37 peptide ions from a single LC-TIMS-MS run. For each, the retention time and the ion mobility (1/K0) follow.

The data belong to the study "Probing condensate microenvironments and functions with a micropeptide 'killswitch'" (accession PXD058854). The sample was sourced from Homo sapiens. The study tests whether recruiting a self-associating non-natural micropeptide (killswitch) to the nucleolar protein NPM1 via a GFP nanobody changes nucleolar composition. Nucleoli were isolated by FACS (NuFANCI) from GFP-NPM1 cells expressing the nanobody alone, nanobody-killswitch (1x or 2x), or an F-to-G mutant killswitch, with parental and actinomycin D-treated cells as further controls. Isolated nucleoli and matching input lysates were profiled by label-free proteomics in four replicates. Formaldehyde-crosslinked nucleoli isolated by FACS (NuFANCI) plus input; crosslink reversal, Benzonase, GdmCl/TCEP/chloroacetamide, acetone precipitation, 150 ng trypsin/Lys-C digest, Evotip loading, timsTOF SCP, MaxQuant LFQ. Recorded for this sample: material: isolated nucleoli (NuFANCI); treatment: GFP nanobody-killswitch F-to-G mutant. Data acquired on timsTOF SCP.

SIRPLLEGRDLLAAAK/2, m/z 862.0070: 38.6 min, 1/K0 1.213
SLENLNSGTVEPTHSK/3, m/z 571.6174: 21.3 min, 1/K0 0.786
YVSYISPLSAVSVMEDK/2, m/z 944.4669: 52.5 min, 1/K0 1.166
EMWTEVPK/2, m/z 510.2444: 29.3 min, 1/K0 0.879
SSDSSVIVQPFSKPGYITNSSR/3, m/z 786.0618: 36.1 min, 1/K0 0.942
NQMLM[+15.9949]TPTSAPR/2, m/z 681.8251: 23.0 min, 1/K0 0.953
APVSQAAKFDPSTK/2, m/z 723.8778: 19.5 min, 1/K0 1.013
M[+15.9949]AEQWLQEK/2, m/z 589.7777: 24.1 min, 1/K0 0.889
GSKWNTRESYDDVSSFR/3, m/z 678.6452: 25.7 min, 1/K0 0.855
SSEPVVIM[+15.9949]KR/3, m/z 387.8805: 15.8 min, 1/K0 0.730
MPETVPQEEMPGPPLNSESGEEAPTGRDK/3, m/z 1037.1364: 33.8 min, 1/K0 1.032
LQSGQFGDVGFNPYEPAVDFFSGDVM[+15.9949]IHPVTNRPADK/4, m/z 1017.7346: 54.9 min, 1/K0 1.131
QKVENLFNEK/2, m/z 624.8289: 23.2 min, 1/K0 0.921
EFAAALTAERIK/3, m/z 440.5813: 30.9 min, 1/K0 0.802
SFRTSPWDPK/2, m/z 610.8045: 24.3 min, 1/K0 0.913
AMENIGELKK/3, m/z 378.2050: 19.8 min, 1/K0 0.663
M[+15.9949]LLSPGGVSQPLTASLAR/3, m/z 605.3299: 42.9 min, 1/K0 0.878
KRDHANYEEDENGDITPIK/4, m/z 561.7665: 18.4 min, 1/K0 0.842
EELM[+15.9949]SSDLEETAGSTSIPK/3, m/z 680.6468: 31.3 min, 1/K0 0.948
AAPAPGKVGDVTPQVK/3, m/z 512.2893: 21.6 min, 1/K0 0.823
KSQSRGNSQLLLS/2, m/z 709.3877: 21.2 min, 1/K0 0.995
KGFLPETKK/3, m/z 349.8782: 15.4 min, 1/K0 0.668
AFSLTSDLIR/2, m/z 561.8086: 43.1 min, 1/K0 0.898
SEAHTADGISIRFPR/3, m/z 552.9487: 30.6 min, 1/K0 0.838
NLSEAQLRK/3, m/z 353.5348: 14.6 min, 1/K0 0.672
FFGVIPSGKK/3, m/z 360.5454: 30.4 min, 1/K0 0.690
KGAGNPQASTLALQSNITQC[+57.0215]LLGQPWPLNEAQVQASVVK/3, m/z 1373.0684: 57.8 min, 1/K0 1.231
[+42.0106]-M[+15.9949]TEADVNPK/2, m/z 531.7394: 15.4 min, 1/K0 0.829
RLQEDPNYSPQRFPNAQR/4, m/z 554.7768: 21.7 min, 1/K0 0.852
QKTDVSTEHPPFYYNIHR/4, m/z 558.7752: 27.2 min, 1/K0 0.853
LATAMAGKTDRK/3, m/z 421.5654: 11.4 min, 1/K0 0.723
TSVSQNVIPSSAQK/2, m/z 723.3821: 21.9 min, 1/K0 0.976
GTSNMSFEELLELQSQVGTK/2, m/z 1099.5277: 51.5 min, 1/K0 1.226
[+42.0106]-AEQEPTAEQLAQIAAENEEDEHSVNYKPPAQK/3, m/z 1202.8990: 40.6 min, 1/K0 1.115
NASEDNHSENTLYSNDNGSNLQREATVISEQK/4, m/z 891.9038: 31.2 min, 1/K0 1.070
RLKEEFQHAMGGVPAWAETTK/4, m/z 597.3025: 34.1 min, 1/K0 0.825
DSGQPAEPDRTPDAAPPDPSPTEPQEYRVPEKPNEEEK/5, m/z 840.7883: 25.9 min, 1/K0 1.067